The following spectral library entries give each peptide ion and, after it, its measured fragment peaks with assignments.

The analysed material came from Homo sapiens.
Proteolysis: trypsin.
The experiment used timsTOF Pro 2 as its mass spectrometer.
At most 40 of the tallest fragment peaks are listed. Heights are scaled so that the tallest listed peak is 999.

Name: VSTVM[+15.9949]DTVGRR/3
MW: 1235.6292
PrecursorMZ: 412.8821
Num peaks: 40
281.1140 46
432.2440 72
435.2250 57
443.2380 40
455.2280 68
473.8780 43
493.7690 331
515.2660 40
515.7790 64
520.2900 57
535.2930 41
536.7600 40
551.7740 63
560.2830 53 y10-H2O++
569.7870 93
571.3310 71 y5-NH3
574.2360 77
588.3510 170 y5
589.3710 83
605.7430 56
618.3550 50
640.3410 66
725.4120 43
727.3650 41
743.3350 58
744.4050 43
769.3900 148
772.4090 40
786.4190 180 y7-CH4SO
813.3970 56
833.4070 50 y7-NH3
850.4130 178 y7
886.5030 127
949.4920 116 y8
981.4480 38
1050.5410 254 y9
1055.5590 99
1073.5601 999 y10-CH4SO
1120.5510 68 y10-NH3
1137.5630 488 y10
Estimated confidence: very high